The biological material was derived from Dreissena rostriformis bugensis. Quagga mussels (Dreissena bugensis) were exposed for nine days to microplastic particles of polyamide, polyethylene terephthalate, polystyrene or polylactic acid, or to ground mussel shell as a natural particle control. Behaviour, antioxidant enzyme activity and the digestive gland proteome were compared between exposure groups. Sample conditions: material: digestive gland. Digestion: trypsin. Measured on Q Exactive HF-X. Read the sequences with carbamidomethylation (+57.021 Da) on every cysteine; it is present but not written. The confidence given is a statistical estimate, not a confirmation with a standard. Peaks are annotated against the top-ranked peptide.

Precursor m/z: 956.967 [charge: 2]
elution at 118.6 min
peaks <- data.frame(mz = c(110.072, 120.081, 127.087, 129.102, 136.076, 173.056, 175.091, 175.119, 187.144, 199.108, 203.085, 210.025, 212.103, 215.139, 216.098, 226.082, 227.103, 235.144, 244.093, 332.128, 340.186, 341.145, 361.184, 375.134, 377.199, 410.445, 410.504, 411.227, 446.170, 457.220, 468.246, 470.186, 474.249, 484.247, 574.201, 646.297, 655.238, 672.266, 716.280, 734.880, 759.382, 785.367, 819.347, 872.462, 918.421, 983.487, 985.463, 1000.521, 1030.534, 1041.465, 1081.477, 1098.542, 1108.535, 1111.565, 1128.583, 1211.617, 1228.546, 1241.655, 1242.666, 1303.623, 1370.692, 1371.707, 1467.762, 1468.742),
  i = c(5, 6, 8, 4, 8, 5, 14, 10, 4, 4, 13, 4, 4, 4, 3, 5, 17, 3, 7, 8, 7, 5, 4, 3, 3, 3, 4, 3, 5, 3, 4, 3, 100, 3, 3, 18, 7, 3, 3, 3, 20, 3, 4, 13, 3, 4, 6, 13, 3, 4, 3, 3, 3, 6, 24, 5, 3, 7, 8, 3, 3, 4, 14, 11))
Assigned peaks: {"y1": 175.119, "y3": 377.199, "y4": 474.249, "y6": 646.297, "y7": 759.382, "y8": 872.462, "y9": 1000.521, "y10": 1128.583, "y13": 1467.762, "b2": 203.085, "b3": 332.128, "b4": 446.170, "b6": 672.266, "b9": 1041.465, "y4-NH3": 457.220, "y10-NH3": 1111.565, "b6-NH3": 655.238, "a2": 175.091, "GD internal": 173.056, "PE-CO internal": 199.108, "NP internal": 212.103, "EN-CO internal": 216.098, "EN-H2O internal": 226.082, "PE internal": 227.103, "EN internal": 244.093, "PEI internal": 340.186, "ENP internal": 341.145, "MEN internal": 375.134, "PEIQ internal": 468.246, "ENPE internal": 470.186}
Match: AMENPEIQQILGDPAMR, 99%
Modifications: none
Molecular formula: C80H133N23O27S2
Bond coverage: 12 of 16
Source protein: Stress-induced-phosphoprotein 1 (DPMN_087731, A0A9D4KSW9)
Neutral mass: 1911.919 Da
Order not shown by the fragments: A1-M2, P5-E6, G12-D13, A15-M16